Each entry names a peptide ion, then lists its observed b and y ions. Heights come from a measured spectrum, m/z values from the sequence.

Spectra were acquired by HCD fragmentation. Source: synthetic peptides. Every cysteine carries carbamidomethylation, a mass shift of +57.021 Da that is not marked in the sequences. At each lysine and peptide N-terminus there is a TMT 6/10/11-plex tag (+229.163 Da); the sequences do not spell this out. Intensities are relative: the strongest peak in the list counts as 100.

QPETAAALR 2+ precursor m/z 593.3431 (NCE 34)
175.119 38 y1
288.203 1 y2
358.229 100 b1
359.240 10 y3
414.732 5 y8²⁺
430.277 2 y4
501.314 2 y5
584.324 20 b3
602.362 13 y6
685.372 4 b4
731.405 2 y7
756.409 6 b5
827.446 10 b6
828.457 76 y8
898.483 16 b7
1011.567 8 b8

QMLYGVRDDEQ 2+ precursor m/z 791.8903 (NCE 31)
147.076 18 y1
358.229 45 b1
489.269 32 b2
539.307 10 b7²⁺
596.821 24 b8²⁺
602.353 32 b3
654.334 100 b9²⁺
662.274 5 y5
718.856 48 b10²⁺
765.417 22 b4
818.364 12 y7
822.438 22 b5
921.507 11 b6
981.427 19 y8
1094.511 15 y9
1225.552 20 y10

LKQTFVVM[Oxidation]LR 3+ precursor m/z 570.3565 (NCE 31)
175.119 66 y1
288.203 10 y2
343.254 20 b1
350.760 37 b2²⁺
414.789 32 b3²⁺
465.313 48 b4²⁺
538.847 63 b5²⁺
588.381 100 b6²⁺
633.375 11 y5
637.915 90 b7²⁺
683.908 27 y9²⁺
711.433 60 b8²⁺
767.975 23 b9²⁺
780.444 16 y6
881.491 10 y7
1009.550 8 y8
1175.755 3 b6

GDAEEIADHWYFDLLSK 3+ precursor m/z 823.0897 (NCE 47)
287.192 6 b1
376.276 29 y1
402.219 41 b2
463.308 40 y2
473.256 19 b3
576.392 18 y3
584.278 13 b9²⁺
602.298 52 b4
677.317 1 b10²⁺
689.476 14 y4
731.341 100 b5
804.503 6 y5
844.425 25 b6
915.462 13 b7
951.571 7 y6
1030.489 64 b8
1114.635 4 y7

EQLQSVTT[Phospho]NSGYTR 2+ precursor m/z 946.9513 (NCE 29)
175.119 33 y1
276.167 14 y2
359.213 56 b1
439.230 9 y3
487.271 53 b2
496.251 24 y4
583.283 22 y5
600.355 51 b3
697.326 100 y6
728.414 59 b4
815.446 33 b5
914.514 81 b6
979.388 7 y8
1015.562 22 b7
1078.456 5 y9
1165.489 13 y10

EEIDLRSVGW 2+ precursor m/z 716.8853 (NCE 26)
262.119 2 y2
359.213 2 b1
488.255 4 b2
493.279 4 b6²⁺
536.795 2 b7²⁺
586.330 2 b8²⁺
601.339 1 b3
604.320 1 y5
614.840 3 b9²⁺
716.366 100 b4
829.450 1 b5
832.431 2 y7
945.515 3 y8
1074.558 4 y9